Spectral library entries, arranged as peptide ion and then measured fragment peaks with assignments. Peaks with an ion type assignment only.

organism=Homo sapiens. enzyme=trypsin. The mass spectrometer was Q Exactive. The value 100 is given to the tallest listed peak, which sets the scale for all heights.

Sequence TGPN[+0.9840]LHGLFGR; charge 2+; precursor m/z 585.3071
110.072	17	immonium H
120.081	4	immonium F
127.087	4	int(GP-CO)
131.081	10	a2
141.066	4	b2-H2O
155.081	7	int(GP)
158.092	3	y1-NH3
159.077	16	b2
175.119	18	y1
213.087	26	int(PN[+0.9840])
232.140	19	y2
251.150	11	int(LH)
270.108	7	int(GPN[+0.9840])
326.171	15	int(PN[+0.9840]L)
343.690	41	y6^2+
371.155	11	b4
379.209	17	y3
400.232	22	y7^2+
456.244	12	a5
457.746	20	y8^2+
466.229	3	b5-H2O
484.240	3	b5
492.291	11	y4
506.272	88	y9^2+
534.782	34	y10^2+
549.315	85	y5
576.303	18	prec-H2O^2+
621.295	8	b6
686.373	100	y6
799.458	34	y7
914.485	40	y8
1011.542	11	y9
Probability: 0.99

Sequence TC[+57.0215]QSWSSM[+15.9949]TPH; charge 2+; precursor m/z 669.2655
101.072	66	immonium Q
104.053	9	immonium M
110.072	14	immonium H
156.077	38	y1
159.092	12	immonium W
234.091	27	a2
235.119	27	y2-H2O
253.130	100	y2
262.086	92	b2
354.176	15	y3
390.145	15	b3
459.164	12	b4-H2O
477.175	10	b4
501.212	11	y4
529.719	9	y9-H2O^2+
588.242	19	y5
611.276	14	y6-CH4SO
675.274	43	y6
797.352	12	y7-CH4SO
861.353	25	y7
884.389	16	y8-CH4SO
1059.420	18	y9-NH3
1076.441	9	y9
Probability: 0.99

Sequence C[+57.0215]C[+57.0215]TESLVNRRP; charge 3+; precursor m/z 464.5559
102.055	11	immonium E
133.043	50	a1
173.128	5	int(SL-CO)
201.123	4	int(SL)
203.102	6	int(TE-CO)
217.083	3	int(ES)
231.097	5	int(TE)
293.073	3	a2
321.068	8	b2
321.196	5	y5^2+
377.736	4	y6^2+
421.254	36	y7^2+
458.551	25	prec-H2O^3+
476.768	6	y8-H2O^2+
485.775	29	y8^2+
525.288	11	y4-NH3
527.291	6	y9-H2O^2+
536.299	100	y9^2+
607.802	10	y10-NH3^2+
616.313	46	y10^2+
624.356	7	y5-NH3
824.470	8	y7-NH3
Probability: 0.99